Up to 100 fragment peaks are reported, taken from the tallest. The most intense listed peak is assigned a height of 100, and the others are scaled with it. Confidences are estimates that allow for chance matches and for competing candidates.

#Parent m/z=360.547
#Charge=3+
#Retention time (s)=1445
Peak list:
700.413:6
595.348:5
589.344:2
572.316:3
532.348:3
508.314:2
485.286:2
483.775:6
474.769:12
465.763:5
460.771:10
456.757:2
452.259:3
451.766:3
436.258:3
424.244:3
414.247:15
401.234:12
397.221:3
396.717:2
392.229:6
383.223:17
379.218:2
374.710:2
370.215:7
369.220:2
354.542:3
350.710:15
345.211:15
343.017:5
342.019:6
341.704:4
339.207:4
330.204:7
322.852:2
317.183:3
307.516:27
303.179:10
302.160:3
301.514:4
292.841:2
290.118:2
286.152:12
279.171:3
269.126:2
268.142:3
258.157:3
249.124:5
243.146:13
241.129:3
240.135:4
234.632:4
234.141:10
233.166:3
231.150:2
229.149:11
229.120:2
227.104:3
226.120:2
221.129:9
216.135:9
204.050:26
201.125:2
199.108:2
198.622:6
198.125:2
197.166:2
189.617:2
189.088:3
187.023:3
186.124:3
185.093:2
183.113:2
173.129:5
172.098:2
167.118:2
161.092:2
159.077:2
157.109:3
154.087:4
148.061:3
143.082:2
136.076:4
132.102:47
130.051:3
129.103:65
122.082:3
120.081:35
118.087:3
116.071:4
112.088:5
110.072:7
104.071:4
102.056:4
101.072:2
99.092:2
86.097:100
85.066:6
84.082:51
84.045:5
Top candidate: REKASKTFL
Confidence in the match: confident
Matched peaks:
m/z 84.045: immonium E-H2O
m/z 84.082: immonium K-NH3
m/z 86.097: immonium L/I
m/z 102.056: immonium E
m/z 112.088: immonium R-NH3
m/z 120.081: immonium F
m/z 132.102: y1+
m/z 159.077: internal AS
m/z 198.125: internal SK-H2O
m/z 198.622: b3-H2O++
m/z 216.135: internal SK
m/z 221.129: internal TF-CO
m/z 234.141: b4-H2O++
m/z 234.632: b4-NH3++
m/z 243.146: b4++
m/z 249.124: internal TF
m/z 258.157: a2+
m/z 268.142: b2-H2O+
m/z 269.126: b2-NH3+
m/z 279.171: y2+
m/z 286.152: b2+
m/z 317.183: internal SKT
m/z 341.704: b6-H2O++
m/z 350.710: b6++
m/z 354.542: parent-H2O+++
m/z 392.229: b7-H2O++
m/z 397.221: b3-NH3+
m/z 401.234: b7++
m/z 414.247: b3+
m/z 465.763: b8-H2O++
m/z 474.769: b8++
m/z 485.286: b4+
m/z 508.314: y4+
m/z 572.316: b5+
m/z 595.348: y5+
m/z 700.413: b6+

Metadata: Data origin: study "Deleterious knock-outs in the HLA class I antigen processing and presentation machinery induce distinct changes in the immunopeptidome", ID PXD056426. This sample is of Homo sapiens origin. Recorded for this sample: strain: HAP1; material: cultured cells; extract: HLA class I immunopeptides (W6/32 immunoprecipitation). A protease was not used on the sample before the peptides were measured. How were the spectra acquired? On Q Exactive HF, using HCD.